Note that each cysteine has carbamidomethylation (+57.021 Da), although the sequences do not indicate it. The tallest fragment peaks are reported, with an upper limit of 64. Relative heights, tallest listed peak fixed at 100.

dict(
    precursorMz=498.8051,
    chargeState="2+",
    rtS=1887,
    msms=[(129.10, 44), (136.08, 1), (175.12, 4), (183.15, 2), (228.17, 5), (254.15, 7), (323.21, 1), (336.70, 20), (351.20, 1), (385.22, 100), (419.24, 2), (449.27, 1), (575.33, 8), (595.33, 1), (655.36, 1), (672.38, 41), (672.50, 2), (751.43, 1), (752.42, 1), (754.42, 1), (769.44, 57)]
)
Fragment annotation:
y1: 175.12
b2: 228.17
int PGV: 254.15
int KPP: 323.21
y6^2: 336.70
int PPGV: 351.20
y7^2: 385.22
y3: 419.24
y8^2: 449.27
y5: 575.33
int PPGVMI: 595.33
y6-NH3: 655.36
y6: 672.38
y7: 769.44
Likeliest peptide: VKPPGVMIR - very high
PTMs: none
Molecular formula: C45H81N13O10S
Mass error: +0.6 ppm
Matched intensity: 83%
Bonds covered: 6 of 8
Source protein: Protein ATP1B4 (ATP1B4, Q9UN42)
Residues: 149-157
Organism: Homo sapiens
Measured neutral mass: 995.596 Da
Order not fixed by the main ion series: G5-V6, M7-I8

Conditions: The sample comes from Homo sapiens. Enzymatic digestion was performed using trypsin. Fragmentation mode: HCD.